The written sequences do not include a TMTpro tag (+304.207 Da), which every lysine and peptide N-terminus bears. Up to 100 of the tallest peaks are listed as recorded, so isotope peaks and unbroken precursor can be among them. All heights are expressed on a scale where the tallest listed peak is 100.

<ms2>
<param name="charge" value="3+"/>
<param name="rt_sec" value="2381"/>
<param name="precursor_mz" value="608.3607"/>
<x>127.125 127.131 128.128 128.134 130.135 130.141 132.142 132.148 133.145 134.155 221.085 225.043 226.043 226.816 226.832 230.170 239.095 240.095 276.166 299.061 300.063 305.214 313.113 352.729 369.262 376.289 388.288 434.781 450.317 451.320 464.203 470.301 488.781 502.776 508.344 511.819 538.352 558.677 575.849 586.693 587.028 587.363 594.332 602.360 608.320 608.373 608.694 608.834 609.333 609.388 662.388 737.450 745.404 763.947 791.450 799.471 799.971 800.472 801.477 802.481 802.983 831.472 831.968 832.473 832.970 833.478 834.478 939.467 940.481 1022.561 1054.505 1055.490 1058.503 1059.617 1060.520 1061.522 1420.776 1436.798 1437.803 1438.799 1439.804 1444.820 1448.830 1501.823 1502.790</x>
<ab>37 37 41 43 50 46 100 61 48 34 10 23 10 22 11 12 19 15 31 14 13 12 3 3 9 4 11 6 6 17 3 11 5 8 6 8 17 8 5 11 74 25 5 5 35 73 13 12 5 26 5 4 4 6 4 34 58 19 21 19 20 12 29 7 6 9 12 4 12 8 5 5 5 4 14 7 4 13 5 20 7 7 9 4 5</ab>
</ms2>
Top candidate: KMAM[Oxidation]QASK
Chance of being right: 90%
PTMs: oxidation on M4; Formula: C60[13C]21H142N14[15N]6O21S2; Precursor mass error: -1.3 ppm; Bond coverage: 6 of 7; Protein: RNA signal recognition particle (ybaA, Q6MH99); Order not shown by the fragments: Q5-A6
Peak identities:
132.142 reporter ion
587.028 p-CH4SO 3+
132.148 reporter ion
130.135 reporter ion
133.145 reporter ion
130.141 reporter ion
128.134 reporter ion
128.128 reporter ion
127.131 reporter ion
127.125 reporter ion
134.155 reporter ion
587.363 p-CH4SO 3+ isotope
538.352 y2
451.320 y1
305.214 whole tag
470.301 b3 2+
369.262 b1 2+
1022.561 y7-CH4SO
434.781 b2 2+
602.360 p-H2O 3+
737.450 y4

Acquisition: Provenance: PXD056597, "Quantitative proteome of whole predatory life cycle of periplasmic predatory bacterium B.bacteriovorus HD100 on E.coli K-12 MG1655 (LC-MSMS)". The sample was sourced from Bdellovibrio bacteriovorus HD100. Recorded for this sample: strain: HD100 and K-12 MG1655; material: cell pellet; genotype: wild type; medium: Ca/HEPES buffer. Proteins were digested with trypsin. Note that the instrument was Orbitrap Fusion Lumos.